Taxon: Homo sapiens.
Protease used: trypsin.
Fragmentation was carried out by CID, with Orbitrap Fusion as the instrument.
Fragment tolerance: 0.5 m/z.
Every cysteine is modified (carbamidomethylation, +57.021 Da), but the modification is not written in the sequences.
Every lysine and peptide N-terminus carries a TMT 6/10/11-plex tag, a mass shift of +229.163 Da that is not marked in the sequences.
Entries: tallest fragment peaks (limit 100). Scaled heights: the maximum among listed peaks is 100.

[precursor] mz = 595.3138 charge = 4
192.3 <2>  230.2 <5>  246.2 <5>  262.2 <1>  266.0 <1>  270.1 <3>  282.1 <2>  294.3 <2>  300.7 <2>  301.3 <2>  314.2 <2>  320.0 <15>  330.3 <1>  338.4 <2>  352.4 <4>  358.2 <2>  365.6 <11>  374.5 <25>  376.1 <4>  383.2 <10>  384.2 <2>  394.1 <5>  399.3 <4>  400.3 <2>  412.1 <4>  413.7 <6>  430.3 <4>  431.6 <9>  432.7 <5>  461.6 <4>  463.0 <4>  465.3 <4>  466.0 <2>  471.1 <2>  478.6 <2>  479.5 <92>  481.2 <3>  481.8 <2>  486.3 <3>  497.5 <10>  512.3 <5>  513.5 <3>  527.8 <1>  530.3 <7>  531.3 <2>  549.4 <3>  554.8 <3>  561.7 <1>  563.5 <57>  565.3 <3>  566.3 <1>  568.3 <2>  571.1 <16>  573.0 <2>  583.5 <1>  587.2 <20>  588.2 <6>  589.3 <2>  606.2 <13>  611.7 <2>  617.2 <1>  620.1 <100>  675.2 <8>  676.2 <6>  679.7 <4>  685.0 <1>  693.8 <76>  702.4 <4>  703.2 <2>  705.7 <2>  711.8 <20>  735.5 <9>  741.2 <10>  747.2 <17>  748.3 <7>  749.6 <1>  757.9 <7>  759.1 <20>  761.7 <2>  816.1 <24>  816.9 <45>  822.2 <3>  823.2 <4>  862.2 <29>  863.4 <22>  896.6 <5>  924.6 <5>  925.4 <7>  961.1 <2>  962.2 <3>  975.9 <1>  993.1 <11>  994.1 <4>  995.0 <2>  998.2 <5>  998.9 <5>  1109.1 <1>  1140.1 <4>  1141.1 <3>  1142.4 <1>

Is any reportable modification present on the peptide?
No, none to report.

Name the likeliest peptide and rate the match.
AGQNKPAIFMDCGFHAR
Estimated probability: 99%

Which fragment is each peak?
374.5 = y6++ | 383.2 = y3 | 384.2 = y3 isotope | 431.6 = y7++ | 479.5 = b5++ | 486.3 = b3 | 497.5 = y8++ | 530.3 = y4 | 531.3 = y4 isotope | 563.5 = b7++ | 571.1 = y9++ | 587.2 = y5 | 588.2 = y5 isotope | 620.1 = b8++ | 693.8 = b9++ | 711.8 = b15+++ or y12++ | 735.5 = b16+++ | 747.2 = y6 | 748.3 = y6 isotope | 759.1 = b10++ | 816.9 = b11++ | 862.2 = y7 | 896.6 = b12++ | 993.1 = y8 | 994.1 = y8 isotope

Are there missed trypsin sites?
It has none.

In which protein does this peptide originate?
Carboxypeptidase B (CPB1, P15086), residues 162 to 178.